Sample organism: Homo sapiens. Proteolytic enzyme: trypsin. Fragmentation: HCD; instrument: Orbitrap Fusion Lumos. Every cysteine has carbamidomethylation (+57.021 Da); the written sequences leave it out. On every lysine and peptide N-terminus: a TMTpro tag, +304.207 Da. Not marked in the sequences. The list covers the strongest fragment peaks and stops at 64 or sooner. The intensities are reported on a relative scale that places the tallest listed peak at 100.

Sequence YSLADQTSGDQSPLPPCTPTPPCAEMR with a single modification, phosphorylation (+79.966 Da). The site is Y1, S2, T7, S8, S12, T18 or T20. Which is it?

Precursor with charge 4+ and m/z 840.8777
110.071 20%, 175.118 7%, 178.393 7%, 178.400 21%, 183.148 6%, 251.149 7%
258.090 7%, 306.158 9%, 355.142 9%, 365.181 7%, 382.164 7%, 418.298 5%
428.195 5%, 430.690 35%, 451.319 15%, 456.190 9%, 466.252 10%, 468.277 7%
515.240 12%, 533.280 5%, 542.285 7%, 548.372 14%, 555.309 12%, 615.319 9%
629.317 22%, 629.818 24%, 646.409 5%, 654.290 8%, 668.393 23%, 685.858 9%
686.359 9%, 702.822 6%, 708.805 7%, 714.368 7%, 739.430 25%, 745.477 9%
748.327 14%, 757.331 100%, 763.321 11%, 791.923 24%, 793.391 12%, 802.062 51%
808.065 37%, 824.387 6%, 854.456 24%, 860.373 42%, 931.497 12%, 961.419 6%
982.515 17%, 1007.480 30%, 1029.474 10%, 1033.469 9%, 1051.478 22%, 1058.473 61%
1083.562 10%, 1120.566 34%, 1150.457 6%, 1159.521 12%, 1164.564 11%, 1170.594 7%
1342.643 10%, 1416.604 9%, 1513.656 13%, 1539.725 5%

Result: site S12, YSLADQTSGDQS[Phospho]PLPPCTPTPPCAEMR. The signal assigned to b8 at 1170.594 and b10 at 1342.643 is compatible with S12 and not with S8. It is S12, and not T7, that fits b7 at 1083.562, b8 at 1170.594 and b10 at 1342.643. Supporting ion data: y13^2+ at 757.331, y10 at 1159.521 and y13 at 1513.656. Fit: S12, not T18.

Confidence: 98%
What each peak is: 757.331 -> y13^2+ | 1058.473 -> y9 | 860.373 -> y7 | 430.690 -> y7^2+ | 739.430 -> b4 | 854.456 -> b5 | 668.393 -> b3 | 982.515 -> b6 | 748.327 -> y13-H2O^2+ | 1513.656 -> y13 | 1159.521 -> y10 | 555.309 -> b2 | 763.321 -> y6 | 1083.562 -> b7 | 1342.643 -> b10 | 456.190 -> int. PPCT | 306.158 -> y2 | 1416.604 -> y12 | 355.142 -> int. PPC | 654.290 -> int. PPCTPT | 258.090 -> int. PC | 175.118 -> y1 | 382.164 -> y6^2+ | 468.277 -> b1 | 708.805 -> y12^2+ | 1170.594 -> b8 | 961.419 -> y8 | 1539.725 -> b12-H3PO4